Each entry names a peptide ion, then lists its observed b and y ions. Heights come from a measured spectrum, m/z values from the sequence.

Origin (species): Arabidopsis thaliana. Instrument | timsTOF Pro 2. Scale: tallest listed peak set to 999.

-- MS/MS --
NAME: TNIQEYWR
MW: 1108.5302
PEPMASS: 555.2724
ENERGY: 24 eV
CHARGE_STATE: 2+
m/z | norm. int. | annotation
216.098 | 999 | b(2)+
361.198 | 754 | y(2)+
457.241 | 539 | b(4)+
524.262 | 754 | y(3)+
653.304 | 239 | y(4)+
781.363 | 688 | y(5)+
894.447 | 526 | y(6)+
1008.490 | 592 | y(7)+

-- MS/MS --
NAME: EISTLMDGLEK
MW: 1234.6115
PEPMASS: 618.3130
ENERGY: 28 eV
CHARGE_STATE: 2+
m/z | norm. int. | annotation
446.261 | 999 | y(4)+
561.288 | 403 | y(5)+
692.328 | 457 | y(6)+
805.412 | 689 | y(7)+
906.460 | 767 | y(8)+
993.492 | 844 | y(9)+

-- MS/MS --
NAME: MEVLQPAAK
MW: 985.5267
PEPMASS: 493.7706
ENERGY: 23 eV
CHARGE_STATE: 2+
m/z | norm. int. | annotation
386.240 | 608 | y(4)+
514.298 | 658 | y(5)+
627.382 | 999 | y(6)+
726.451 | 250 | y(7)+
855.493 | 916 | y(8)+